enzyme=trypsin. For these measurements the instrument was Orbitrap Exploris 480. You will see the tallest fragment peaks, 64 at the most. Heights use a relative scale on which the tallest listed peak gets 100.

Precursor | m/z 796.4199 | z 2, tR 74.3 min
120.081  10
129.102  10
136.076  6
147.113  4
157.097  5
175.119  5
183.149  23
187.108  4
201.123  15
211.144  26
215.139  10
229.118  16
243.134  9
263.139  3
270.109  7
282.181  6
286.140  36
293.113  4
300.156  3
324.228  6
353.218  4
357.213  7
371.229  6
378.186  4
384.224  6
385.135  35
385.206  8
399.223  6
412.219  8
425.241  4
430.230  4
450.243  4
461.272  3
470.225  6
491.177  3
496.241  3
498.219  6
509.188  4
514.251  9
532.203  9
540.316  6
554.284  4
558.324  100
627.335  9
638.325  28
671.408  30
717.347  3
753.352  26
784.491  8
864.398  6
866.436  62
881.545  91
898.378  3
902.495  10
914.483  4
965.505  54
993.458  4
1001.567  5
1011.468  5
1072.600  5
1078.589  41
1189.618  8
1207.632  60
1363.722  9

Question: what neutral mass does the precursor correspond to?
That works out to 1590.825 Da: (m/z − 1.00728) × 2.

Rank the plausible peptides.
1. DLGVELVIDSTGAFR [almost certain]

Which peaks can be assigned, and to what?
866.436,y(8)
1207.632,y(11)
965.505,y(9)
1078.589,y(10)
286.140,b(3)
638.325,y(6)
753.352,y(7)
229.118,b(2)
201.123,a(2)
129.102,internal GV-CO
120.081,Imm-F
1363.722,y(13)
514.251,b(5)
627.335,b(6)
385.206,b(4)
1189.618,y(11)-H2O
357.213,a(4)
399.223,internal LGVE
175.119,y(1)
157.097,internal GV
450.243,y(4)
496.241,b(5)-H2O
Probable second peptide in the scan: ELLSEYEFPGDDIPIIPGSGLK (3+, m/z 797.08): y(1) 147.113, b(2) 243.134, y(5) 461.272, y(6) 558.324, y(7) 671.408, y(8) 784.491, b(7) 864.398, y(9) 881.545, b(8) 1011.468